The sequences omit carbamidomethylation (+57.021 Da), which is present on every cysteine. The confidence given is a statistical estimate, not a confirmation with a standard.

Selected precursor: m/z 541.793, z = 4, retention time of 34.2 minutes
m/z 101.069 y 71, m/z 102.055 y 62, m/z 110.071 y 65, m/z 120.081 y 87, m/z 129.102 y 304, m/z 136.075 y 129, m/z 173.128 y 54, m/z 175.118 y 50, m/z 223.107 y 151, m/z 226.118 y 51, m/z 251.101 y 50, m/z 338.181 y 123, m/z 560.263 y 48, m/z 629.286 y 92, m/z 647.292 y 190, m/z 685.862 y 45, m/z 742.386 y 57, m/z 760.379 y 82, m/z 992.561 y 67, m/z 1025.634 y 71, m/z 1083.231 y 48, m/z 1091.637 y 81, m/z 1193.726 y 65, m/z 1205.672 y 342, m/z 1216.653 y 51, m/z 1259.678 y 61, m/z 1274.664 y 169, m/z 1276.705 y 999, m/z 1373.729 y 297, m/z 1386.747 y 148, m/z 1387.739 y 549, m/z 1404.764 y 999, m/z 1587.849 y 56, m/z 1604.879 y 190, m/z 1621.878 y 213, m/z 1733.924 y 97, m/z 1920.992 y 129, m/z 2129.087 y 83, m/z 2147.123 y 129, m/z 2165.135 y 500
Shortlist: {"NKSTESLQANVQRLKEYR": "high"}
Modified residues: none
Formula: C91H154N30O31
Protein match: Large ribosomal subunit protein eL13 (Rpl13, P47963)
Residues: 104-121
Measured neutral mass: 2163.143 Da
Peak assignments: immonium E (102.06), immonium Y (136.08), y1 (175.12), b2-NH3 (226.12), y2 (338.18), b5 (560.26), b6-H2O (629.29), b6 (647.29), b7 (760.38), y7 (992.56), y8 (1091.64), y9 (1205.67), y10-NH3 (1259.68), y10 (1276.71), y11-H2O (1386.75), y11-NH3 (1387.74), y11 (1404.76), y13-NH3 (1587.85), y13 (1604.88), y14 (1733.92)

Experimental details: Organism: Mus musculus. No protease digestion was performed before the peptides were measured. The instrument in this experiment was Q Exactive.